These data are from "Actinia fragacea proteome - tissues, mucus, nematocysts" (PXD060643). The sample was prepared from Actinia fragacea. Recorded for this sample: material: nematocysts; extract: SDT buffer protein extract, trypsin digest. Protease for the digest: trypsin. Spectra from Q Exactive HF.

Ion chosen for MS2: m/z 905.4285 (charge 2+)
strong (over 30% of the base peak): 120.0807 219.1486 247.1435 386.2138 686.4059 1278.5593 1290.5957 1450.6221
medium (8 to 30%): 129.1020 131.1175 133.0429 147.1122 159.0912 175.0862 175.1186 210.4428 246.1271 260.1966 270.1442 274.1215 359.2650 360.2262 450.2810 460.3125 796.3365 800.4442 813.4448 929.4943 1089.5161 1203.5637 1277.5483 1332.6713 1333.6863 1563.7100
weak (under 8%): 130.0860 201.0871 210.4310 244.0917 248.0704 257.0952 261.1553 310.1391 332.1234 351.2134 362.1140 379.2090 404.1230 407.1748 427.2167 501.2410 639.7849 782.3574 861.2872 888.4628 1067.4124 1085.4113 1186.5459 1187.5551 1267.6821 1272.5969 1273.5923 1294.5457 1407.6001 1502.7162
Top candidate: FVLC(+57.02)SNC(+57.02)ENPETVLK
Chance of being right: 99%
Calculated monoisotopic mass: 1808.8437 Da | Explained intensity: 66% | Protein: Eukaryotic translation initiation factor 5 (LOC116294379, A0A6P8HRS7) | Protein positions: 97-111 | Residues whose order the peaks leave open: F1-V2, P10-E11
Explained peaks: y1 (147.1122); y2 (260.1966); y3 (359.2650); y4 (460.3125); y6 (686.4059); y7 (800.4442); y8 (929.4943); y9 (1089.5161); y10 (1203.5637); y11 (1290.5957); y12 (1450.6221); y13 (1563.7100); y13 2+ (782.3574); b2 (247.1435); b3 (360.2262); y1-H2O (129.1020); y1-NH3 (130.0860); y10-NH3 (1186.5459); y11-H2O (1272.5969); a2 (219.1486); int. EN (244.0917); int. LC(+57.02)-CO (246.1271); int. C(+57.02)S (248.0704); int. LC(+57.02) (274.1215); int. C(+57.02)SN (362.1140); int. NC(+57.02)E (404.1230); int. PETV (427.2167); imm F (120.0807); imm C(cam) (133.0429); y10-NH3 iso1 (1187.5551); y11-H2O iso1 (1273.5923)